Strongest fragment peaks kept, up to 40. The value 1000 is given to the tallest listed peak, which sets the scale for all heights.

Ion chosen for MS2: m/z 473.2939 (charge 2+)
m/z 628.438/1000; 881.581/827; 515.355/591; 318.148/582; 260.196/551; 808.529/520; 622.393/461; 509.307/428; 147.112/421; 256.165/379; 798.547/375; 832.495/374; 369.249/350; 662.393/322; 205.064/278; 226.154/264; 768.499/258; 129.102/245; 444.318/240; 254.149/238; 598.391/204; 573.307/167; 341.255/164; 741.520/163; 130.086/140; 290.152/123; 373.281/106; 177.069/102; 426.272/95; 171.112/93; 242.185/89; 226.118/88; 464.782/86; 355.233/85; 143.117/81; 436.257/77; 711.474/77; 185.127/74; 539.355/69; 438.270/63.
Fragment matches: y1 147.112, y2 260.196, y3 373.281, y4 444.318, y6 662.393, y8 832.495, b2 171.112, b4 355.233, b6 573.307, y1-H2O 129.102, y1-NH3 130.086, y2-H2O 242.185, y6-CH4SO 598.391, y7-CH4SO 711.474, y8-CH4SO 768.499, b5-CH4SO 438.270, b6-CH4SO 509.307, b7-CH4SO 622.393, a2 143.117, prec-NH3++ 464.782
Interpretation: LGIAM(+15.99)ALIK (firm)
Modified residues: oxidation on M5; Precursor mass error: +0.4 ppm; Matched intensity: 41%; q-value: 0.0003; Residues whose order the peaks leave open: none

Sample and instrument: Biological source: Staphylococcus aureus. Enzyme used for proteolysis: trypsin. Note that the instrument was Orbitrap Fusion Lumos.